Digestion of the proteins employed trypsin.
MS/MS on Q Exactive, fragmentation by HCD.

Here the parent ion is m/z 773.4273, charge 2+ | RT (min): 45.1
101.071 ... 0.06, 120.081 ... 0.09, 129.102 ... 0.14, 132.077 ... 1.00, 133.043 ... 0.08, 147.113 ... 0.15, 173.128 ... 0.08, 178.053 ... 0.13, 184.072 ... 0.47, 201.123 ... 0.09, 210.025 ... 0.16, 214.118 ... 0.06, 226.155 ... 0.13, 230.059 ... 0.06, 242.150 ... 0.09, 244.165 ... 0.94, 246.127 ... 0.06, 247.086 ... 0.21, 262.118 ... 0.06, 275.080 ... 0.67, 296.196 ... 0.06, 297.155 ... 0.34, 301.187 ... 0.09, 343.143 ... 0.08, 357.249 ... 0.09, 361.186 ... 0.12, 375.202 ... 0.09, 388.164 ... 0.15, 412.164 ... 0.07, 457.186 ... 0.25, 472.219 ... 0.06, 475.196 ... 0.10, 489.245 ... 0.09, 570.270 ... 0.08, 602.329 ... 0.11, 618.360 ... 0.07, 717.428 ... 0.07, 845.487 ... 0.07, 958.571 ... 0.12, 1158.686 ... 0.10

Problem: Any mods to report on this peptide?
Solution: Yes, this peptide carries carbamidomethylation on the N-terminus and carbamidomethylation on C2.

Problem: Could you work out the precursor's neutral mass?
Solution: 1544.840 Da, from (m/z − 1.00728) × 2.

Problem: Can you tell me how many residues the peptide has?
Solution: It has 13 residues.

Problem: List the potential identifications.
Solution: [Carbamidomethyl]-GC[Carbamidomethyl]LSLLQVNFIPK [90%]

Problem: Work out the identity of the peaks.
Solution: y2 at 244.165; b2 at 275.080; b4-H2O at 457.186; a2 at 247.086; y1 at 147.113; b3 at 388.164; y1-H2O at 129.102; y2-H2O at 226.155; internal VNF at 361.186; y8 at 958.571; b4 at 475.196; y10 at 1158.686; y3 at 357.249; internal LS at 201.123; internal LQ at 242.150; F immonium at 120.081; internal QVNF at 489.245; internal NFI at 375.202; internal LS-CO at 173.128; b5-H2O at 570.270; C(cam) immonium at 133.043; y7 at 845.487; y5 at 618.360; y6 at 717.428; internal NF at 262.118; internal VN at 214.118; Q immonium at 101.071